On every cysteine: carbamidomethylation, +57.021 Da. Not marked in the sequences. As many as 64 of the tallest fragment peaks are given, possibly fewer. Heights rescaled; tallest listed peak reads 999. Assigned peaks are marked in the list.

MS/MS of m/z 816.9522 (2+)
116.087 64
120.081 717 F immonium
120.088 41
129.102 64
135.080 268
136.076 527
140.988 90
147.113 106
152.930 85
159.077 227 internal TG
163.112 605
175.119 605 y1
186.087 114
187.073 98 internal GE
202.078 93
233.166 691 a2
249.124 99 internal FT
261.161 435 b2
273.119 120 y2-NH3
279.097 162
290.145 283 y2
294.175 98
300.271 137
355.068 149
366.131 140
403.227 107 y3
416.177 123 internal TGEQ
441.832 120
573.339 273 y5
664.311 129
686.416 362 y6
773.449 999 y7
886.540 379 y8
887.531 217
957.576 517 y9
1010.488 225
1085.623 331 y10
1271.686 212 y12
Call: IFTGEQALSLGLIDR
Confidence: confident, 99%
Molecular formula: C73H121N19O23
Precursor mass error: +1.0 ppm
Matched intensity: 66%
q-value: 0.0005
Protein match: Signal peptide peptidase A. Serine peptidase. MEROPS family S49 (Synpcc7942_1916, Q31LX3)
Position in protein: 190-204
Protein's organism: Synechococcus elongatus
Measured neutral mass: 1631.890 Da
Residues whose order the peaks leave open: I1-F2, G4-E5, G11-L12

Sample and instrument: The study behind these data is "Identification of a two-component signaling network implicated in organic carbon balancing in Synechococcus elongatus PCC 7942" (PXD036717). Sample origin: Synechococcus elongatus PCC 7942 = FACHB-805. enzyme=trypsin. MS used: Q Exactive. Note that fragments of known charge are reported as if singly charged.